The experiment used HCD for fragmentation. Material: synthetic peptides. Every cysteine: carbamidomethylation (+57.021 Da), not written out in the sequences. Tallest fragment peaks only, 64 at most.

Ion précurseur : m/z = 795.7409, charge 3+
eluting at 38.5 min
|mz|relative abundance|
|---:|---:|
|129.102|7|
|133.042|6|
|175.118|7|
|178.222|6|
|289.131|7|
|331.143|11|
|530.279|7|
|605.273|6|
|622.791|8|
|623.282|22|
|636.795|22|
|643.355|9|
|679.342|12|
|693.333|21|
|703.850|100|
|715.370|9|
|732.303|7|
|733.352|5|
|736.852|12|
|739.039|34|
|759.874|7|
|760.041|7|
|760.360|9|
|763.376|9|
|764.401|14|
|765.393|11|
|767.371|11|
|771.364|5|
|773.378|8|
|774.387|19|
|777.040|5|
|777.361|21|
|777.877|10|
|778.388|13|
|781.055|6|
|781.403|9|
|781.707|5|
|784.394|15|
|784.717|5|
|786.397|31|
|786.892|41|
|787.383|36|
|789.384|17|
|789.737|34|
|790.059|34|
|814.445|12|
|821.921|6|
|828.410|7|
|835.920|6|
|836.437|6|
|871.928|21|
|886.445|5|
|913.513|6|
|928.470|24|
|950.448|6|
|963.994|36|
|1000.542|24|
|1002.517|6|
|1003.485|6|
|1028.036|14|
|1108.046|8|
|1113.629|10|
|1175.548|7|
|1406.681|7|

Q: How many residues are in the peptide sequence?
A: The peptide is 21 residues long.

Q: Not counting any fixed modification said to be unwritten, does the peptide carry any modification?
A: Nope.

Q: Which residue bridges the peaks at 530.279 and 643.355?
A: Observed difference: 113.076. Matching residue: leucine or isoleucine (L/I). Residue mass: 113.084.

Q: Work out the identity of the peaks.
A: y1 +R 175.118; y5 715.370; y6 +V 814.445; y7 +V 913.513; y8 +S 1000.542; y9 +L 1113.629; y14++ 828.410; y15++ +S 871.928; y16++ +L 928.470; y17++ +A 963.994; y18++ +K 1028.036; y19++ +C 1108.046; y19+++ 739.039; b3 +GIC 331.143; b5 +KA 530.279; b6 +L 643.355; b12++ 636.795; b13++ +L 693.333; b14++ +S 736.852; b16++ +VV 835.920; b17++ +T 886.445; prec-H2O+++ 789.737; prec-NH3+++ 790.059; internal CK 289.131; immonium C(cam) 133.042

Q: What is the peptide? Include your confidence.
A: GICKALSTCGSHLSVVTIYYR
Conf.: confident, 99%